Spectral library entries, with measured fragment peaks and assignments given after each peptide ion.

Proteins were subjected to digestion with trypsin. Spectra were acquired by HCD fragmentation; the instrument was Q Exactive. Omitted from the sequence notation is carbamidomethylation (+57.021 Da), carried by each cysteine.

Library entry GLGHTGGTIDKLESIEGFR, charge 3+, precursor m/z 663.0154
(143.118,230) a2
(147.113,56)
(150.066,85)
(158.092,76) y1-17
(167.093,151) internal GH-28
(171.113,82) b2
(173.129,84) internal SI-28
(175.119,199) y1
(193.097,106)
(195.088,199) internal GH
(199.181,86)
(201.123,57) internal SI
(209.092,47)
(215.139,91) internal TI
(226.119,342)
(239.114,52) internal HT
(243.134,85) internal LE
(244.129,259) internal DK
(249.160,66)
(296.136,76) internal GHT
(337.198,272) a4
(357.213,47) internal IDK
(362.182,50) y3-17
(365.193,205) b4
(379.209,344) y3
(438.247,60) a5
(448.230,68) b5-18
(466.241,175) b5
(481.757,48)
(508.252,257) y4
(539.799,131) y9(2+)
(561.818,47)
(566.810,89) b12-18(2+)
(575.816,71) b12(2+)
(581.635,68)
(587.304,51) y16(3+)
(600.643,86)
(606.308,61) y17(3+)
(621.336,194) y5
(651.337,49)
(657.010,83) precursor-18(3+)
(681.331,144) b8
(708.367,747) y6
(739.337,52)
(752.895,49)
(761.400,160) y14(2+)
(768.424,60)
(776.404,140) b9-18
(794.415,158) b9
(802.917,49) y15-18(2+)
(803.418,55) y15-17(2+)
(806.399,64)
(811.923,204) y15(2+)
(812.424,252) y15(2+)+i
(819.400,121) y7-18
(837.410,1000) y7
(891.434,114) b10-18
(908.965,100) y17(2+)
(909.446,332) b10
(926.469,67)
(950.495,667) y8
(1037.538,73) b11
(1078.590,123) y9
(1193.616,173) y10
P(correct): 0.99

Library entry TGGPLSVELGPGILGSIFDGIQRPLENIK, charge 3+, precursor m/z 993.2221
(212.103,161) internal GGP
(268.166,227) internal GPL
(280.165,143) internal PLS-18
(297.192,379)
(298.176,110) internal PLS
(313.150,137) b4
(325.187,243) internal GGPL
(327.166,99)
(374.239,162) y3
(384.188,177)
(398.240,372) a5
(408.224,176) b5-18
(410.277,171)
(411.223,126)
(426.235,284) b5
(438.272,118) internal PGILG
(468.245,179)
(477.245,103)
(481.241,133)
(485.271,108) y4-18
(495.258,161) b6-18
(513.266,102) b6
(524.308,107)
(566.329,101)
(584.346,143) y10(2+)
(594.324,125) b7-18
(612.335,132) b7
(637.390,145)
(700.398,121)
(708.402,126)
(713.419,183) y6
(723.365,114) b8-18
(779.443,155)
(836.449,100) b9-18
(843.961,113) y15(2+)
(844.466,154) y15(2+)+i
(890.534,120)
(900.493,158)
(901.006,215)
(942.503,189)
(957.046,100) y17(2+)
(997.576,128) y8
(1034.083,700) y19(2+)
(1043.552,245)
(1053.590,116) y20-18(2+)
(1062.594,1000) y20(2+)
(1119.136,267) y21(2+)
(1119.639,431) y21(2+)+i
(1156.632,171)
(1167.685,673) y10
(1175.154,164) y22-17(2+)
(1183.658,370) y22(2+)
(1233.193,195) y23(2+)
(1233.697,410) y23(2+)+i
(1268.209,114)
(1276.710,265) y24(2+)
(1282.713,160) y11
(1328.722,163)
(1429.773,207) y12
(1430.786,246) y12+i
(1543.863,121)
(1630.902,168)
(1686.918,456) y15
(1799.996,293) y16
P(correct): 0.99

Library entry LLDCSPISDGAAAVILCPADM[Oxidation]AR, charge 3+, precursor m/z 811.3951
(169.097,68) internal PA
(171.113,85) internal AV
(175.119,172) y1
(183.149,105) internal PI-28
(185.165,113) internal VI-28
(186.087,85)
(197.128,75)
(198.087,105)
(199.108,64)
(199.181,239) a2
(201.123,78) internal IS
(211.144,85) internal PI
(213.160,125) internal VI
(227.103,102)
(227.175,144) b2
(228.134,65)
(242.150,68) internal AAV
(243.134,68)
(260.197,80)
(274.122,85) internal LC
(284.124,60) internal PAD
(329.194,165) y3-64
(338.658,158) y6(2+)
(393.192,106) y3
(402.161,83)
(413.203,82) internal PISD
(418.673,95) y7(2+)
(470.334,196)
(471.258,59)
(494.280,181)
(518.226,62)
(529.745,174)
(565.264,346)
(579.255,82) y5
(589.263,81) b5
(600.783,424)
(612.309,644) y6-64
(636.301,200)
(676.308,1000) y6
(683.335,120)
(760.384,59)
(761.456,80)
(772.340,511) y7-64
(782.402,85)
(799.402,162) b7
(819.473,68)
(836.339,715) y7
(885.424,458) y8-64
(949.422,501) y8
(956.385,64)
(964.474,106)
(987.552,223)
(998.510,263) y9-64
(1035.511,78)
(1058.484,230) b10
(1062.509,259) y9
(1097.582,79) y10-64
(1098.584,80) y10-64+i
(1129.518,228) b11
(1161.571,94) y10
(1173.619,156)
(1200.555,173) b12
(1271.594,308) b13
(1370.665,140) b14
P(correct): 0.99